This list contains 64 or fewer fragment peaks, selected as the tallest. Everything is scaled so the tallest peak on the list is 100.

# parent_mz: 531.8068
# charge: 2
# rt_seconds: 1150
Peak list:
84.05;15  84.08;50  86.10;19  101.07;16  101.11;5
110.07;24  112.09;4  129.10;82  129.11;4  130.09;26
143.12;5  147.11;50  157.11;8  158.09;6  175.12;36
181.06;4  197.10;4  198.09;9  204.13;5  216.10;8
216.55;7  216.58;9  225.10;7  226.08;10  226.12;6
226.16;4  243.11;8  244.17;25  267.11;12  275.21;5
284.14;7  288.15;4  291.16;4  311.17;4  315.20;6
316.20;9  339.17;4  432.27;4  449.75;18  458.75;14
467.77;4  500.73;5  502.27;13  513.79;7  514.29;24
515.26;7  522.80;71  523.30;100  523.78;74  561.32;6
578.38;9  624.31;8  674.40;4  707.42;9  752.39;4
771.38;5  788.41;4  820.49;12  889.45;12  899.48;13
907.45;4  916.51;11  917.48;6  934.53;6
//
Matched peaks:
prec-NH3++ 523.30
y(1)-H2O 129.10
prec-H2O++ 522.80
y(1) 147.11
immonium K-NH3 84.08
y(1)-NH3 130.09
immonium L/I 86.10
b(7)-H2O++ 449.75
a(1) 101.07
immonium E-H2O 84.05
b(7)++ 458.75
b(7)-NH3 899.48
y(6) 820.49
b(7) 916.51
b(2)-NH3 226.08
y(5) 707.42
y(4) 578.38
b(5)-NH3 624.31
b(2) 243.11
b(2)-H2O 225.10
y(7) 934.53
int ERFK 561.32
b(6)-NH3 771.38
immonium K 101.11
y(2) 275.21
immonium R-NH3 112.09
b(3)-NH3 339.17
b(6) 788.41
int RFK 432.27
immonium R 129.11
Proposed peptide: QNLERFKK
Confidence: 99%
Chemical formula: C47H79N15O13
Theoretical neutral mass: 1061.5982 Da
Share of listed intensity explained: 62%
Bond coverage: 6 of 7
Measured neutral mass: 1061.599 Da

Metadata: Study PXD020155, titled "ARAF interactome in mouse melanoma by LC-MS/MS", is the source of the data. This sample is of Mus musculus origin. Recorded for this sample: strain: NRAS-mutated mouse melanoma cells; material: cultured melanoma cells; medium: HAM F-12 with 10% fetal bovine serum; extract: anti-ARAF immunoprecipitation, on-bead tryptic digest. Enzymatic digestion was performed using trypsin. MS/MS on Q Exactive HF-X, fragmentation by HCD.